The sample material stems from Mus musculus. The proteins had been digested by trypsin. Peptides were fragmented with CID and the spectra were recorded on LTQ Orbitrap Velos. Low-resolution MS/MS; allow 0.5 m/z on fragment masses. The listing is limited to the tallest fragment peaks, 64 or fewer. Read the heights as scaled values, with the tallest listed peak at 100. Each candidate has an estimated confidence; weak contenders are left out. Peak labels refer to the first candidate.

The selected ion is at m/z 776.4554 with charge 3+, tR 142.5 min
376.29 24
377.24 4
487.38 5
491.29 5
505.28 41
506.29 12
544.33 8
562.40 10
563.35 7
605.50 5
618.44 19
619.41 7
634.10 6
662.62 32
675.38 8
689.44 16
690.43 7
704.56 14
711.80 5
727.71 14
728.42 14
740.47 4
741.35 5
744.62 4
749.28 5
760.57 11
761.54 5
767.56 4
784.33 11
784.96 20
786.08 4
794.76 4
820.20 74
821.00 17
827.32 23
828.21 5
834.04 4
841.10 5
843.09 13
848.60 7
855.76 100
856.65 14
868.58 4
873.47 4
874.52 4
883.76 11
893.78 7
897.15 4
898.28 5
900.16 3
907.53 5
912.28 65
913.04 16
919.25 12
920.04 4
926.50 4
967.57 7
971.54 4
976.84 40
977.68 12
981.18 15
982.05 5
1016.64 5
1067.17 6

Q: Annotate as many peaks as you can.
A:
ion	m/z
y1	376.29
y1 13C	377.24
y2-18	487.38
y2	505.28
y2 13C	506.29
b3	544.33
b9^2	605.50
y3	618.44
y3 13C	619.41
b11^2	662.62
y4	689.44
y4 13C	690.43
b12^2	727.71
b5	740.47
y5	760.57
y5 13C	761.54
b13^2	784.33
b14^2	820.20
b15^2	855.76
b6	868.58
y6	873.47
y15-18^2	883.76
b16^2	912.28
b17^2	976.84

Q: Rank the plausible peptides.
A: [TMT6plex]-SQVPVQLDLGGMLAALEK[TMT6plex] - confident

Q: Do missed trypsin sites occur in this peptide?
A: None.